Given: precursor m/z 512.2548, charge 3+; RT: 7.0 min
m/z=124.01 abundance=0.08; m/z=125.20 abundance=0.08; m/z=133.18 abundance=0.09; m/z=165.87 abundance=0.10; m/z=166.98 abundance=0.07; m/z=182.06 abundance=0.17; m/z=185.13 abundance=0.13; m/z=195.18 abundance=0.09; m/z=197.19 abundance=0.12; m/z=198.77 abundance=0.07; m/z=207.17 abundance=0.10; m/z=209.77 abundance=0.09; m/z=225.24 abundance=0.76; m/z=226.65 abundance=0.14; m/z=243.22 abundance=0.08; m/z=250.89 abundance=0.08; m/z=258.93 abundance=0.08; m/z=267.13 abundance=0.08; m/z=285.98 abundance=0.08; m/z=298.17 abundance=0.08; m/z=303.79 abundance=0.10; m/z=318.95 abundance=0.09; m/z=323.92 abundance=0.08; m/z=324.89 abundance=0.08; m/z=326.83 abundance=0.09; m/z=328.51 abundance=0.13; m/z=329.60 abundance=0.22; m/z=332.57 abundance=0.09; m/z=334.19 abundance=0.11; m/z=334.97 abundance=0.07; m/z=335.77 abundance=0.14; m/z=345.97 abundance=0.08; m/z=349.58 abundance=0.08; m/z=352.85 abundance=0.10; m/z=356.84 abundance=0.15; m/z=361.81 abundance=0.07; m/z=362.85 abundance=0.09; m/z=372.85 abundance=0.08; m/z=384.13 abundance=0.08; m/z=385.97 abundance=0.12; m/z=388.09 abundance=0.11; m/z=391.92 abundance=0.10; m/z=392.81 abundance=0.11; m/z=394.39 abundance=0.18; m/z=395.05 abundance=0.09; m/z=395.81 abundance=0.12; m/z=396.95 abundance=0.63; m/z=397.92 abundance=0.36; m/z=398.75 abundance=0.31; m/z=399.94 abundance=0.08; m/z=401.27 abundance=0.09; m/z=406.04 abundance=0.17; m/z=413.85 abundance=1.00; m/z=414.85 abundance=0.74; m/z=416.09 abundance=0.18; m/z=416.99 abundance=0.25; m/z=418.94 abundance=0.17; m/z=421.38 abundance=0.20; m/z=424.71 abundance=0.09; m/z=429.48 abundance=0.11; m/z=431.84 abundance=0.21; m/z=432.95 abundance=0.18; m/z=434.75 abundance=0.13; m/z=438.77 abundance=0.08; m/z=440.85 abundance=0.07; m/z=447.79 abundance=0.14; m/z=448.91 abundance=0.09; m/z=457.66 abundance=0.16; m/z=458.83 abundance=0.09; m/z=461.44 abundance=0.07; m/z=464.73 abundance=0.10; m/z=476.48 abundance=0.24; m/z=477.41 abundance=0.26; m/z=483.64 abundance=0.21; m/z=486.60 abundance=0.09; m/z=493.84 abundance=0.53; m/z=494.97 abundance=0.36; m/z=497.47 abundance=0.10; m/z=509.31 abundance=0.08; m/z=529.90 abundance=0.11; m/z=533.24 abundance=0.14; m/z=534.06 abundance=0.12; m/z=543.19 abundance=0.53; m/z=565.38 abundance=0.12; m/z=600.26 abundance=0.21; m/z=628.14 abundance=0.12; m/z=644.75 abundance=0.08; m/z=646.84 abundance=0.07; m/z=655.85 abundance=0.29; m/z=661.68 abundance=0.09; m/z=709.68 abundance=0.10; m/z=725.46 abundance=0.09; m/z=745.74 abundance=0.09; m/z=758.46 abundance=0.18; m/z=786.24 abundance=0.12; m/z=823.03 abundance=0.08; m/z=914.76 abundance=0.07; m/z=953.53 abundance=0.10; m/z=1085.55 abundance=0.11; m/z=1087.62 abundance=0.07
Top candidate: SHPEPQTPKDSPSK
Reliability: strong, 95%
Competing matches: n/a
Share of listed intensity explained: 14%
Bonds covered: 4 of 13
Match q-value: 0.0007
Protein's organism: Homo sapiens
Precursor neutral mass: 1533.743 Da
Order taken from the database: S1-H2, P3-E4, P5-T7, P8-K9, D10-K14
Annotated peaks: 225.24 (b2) | 543.19 (y10++) | 655.85 (y12++) | 758.46 (y7) | 533.24 (y5) | 197.19 (a2) | 207.17 (b2-H2O) | 267.13 (y5++) | 646.84 (y12-H2O++)

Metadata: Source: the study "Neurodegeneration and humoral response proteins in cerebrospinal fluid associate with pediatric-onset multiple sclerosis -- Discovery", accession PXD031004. Material from Homo sapiens was analysed. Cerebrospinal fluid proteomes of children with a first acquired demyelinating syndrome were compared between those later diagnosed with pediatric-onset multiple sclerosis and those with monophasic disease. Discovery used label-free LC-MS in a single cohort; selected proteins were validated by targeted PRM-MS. Experimental condition: material: cerebrospinal fluid; time: first demyelinating attack. The proteins underwent trypsin digestion. MS used: Orbitrap Fusion. MS2 resolution: low (0.5 m/z tolerance).